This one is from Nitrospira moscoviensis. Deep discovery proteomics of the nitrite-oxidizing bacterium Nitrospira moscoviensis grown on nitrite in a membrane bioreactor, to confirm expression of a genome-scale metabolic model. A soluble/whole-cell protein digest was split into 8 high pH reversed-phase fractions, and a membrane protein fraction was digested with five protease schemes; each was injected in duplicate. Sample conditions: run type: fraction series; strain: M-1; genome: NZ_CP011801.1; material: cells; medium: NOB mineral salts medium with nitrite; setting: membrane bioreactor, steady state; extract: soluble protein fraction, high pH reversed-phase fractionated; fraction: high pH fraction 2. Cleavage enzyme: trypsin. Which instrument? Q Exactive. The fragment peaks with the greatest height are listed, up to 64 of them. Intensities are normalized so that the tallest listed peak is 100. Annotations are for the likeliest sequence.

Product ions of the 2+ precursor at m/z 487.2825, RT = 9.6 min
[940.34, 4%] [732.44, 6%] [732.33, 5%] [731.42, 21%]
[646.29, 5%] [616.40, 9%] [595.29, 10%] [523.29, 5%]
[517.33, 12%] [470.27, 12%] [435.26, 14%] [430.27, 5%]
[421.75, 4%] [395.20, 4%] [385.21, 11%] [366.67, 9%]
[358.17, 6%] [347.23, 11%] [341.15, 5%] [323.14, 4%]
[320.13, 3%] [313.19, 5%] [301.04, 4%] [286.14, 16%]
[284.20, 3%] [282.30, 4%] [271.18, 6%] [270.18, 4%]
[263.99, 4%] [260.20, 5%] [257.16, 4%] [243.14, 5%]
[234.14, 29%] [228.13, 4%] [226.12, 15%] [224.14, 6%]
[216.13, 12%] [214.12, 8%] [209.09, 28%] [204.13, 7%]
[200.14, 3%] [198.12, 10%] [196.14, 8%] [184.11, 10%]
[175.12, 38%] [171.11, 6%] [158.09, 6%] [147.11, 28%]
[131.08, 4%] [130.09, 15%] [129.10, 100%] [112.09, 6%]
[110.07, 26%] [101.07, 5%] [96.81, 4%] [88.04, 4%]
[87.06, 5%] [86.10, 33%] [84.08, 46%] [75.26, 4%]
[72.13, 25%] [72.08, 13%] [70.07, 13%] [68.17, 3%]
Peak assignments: 147.11 = y1, 234.14 = y2, 347.23 = y3, 517.33 = y5, 616.40 = y6, 731.42 = y7, 430.27 = y8^2, 243.14 = b2, 358.17 = b3, 129.10 = y1-18, 130.09 = y1-17, 216.13 = y2-18, 421.75 = y8-17^2, 226.12 = b2-17, 341.15 = b3-17, 87.06 = a1, 270.18 = internal VAV, 284.20 = internal AVL, 286.14 = internal DVA, 385.21 = internal DVAV, 72.08 = Imm-V, 84.08 = Imm-K-17, 86.10 = Imm-L/I, 88.04 = Imm-D
Rank 1: NKDVAVLSK
Match probability: 90%
Next best: n/a
Modifications: none
Chemical formula: C42H76N12O14
Calculated monoisotopic mass: 972.5604 Da
Cleavages seen: 7 of 8
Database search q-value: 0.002
Protein: Uncharacterized protein (NITMOv2_3360, A0A0K2GGK3)
Measured neutral mass: 972.550 Da
Order not shown by the fragments: A5-V6